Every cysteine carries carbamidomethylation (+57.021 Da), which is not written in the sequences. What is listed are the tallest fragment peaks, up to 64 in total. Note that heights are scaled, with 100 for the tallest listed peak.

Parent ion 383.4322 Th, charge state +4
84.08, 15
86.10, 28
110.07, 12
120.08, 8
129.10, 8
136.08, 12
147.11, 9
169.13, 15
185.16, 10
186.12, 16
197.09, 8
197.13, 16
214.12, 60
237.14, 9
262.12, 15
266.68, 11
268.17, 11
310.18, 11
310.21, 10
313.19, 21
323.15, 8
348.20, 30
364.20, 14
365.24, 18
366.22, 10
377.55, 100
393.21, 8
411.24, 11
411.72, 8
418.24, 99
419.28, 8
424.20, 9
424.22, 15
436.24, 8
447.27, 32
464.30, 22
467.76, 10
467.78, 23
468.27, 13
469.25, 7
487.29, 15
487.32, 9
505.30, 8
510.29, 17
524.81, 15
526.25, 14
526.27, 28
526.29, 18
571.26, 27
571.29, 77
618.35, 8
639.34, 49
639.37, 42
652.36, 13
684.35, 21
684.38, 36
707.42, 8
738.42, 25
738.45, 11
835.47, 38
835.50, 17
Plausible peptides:
* LANQAADYFGDAFK	60%
Precursor neutral mass: 1529.700 Da
Annotation:
imm. L/I	86.10
y6	684.35
imm. K-NH3	84.08
imm. Y	136.08
y1	147.11
y7++	424.20
imm. F	120.08

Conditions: Source organism: Homo sapiens. The sample: strain: 201B7 induced pluripotent stem cell line (passage 32); material: cell lysate tryptic digest. The proteins underwent trypsin digestion. Instrument: TripleTOF 5600.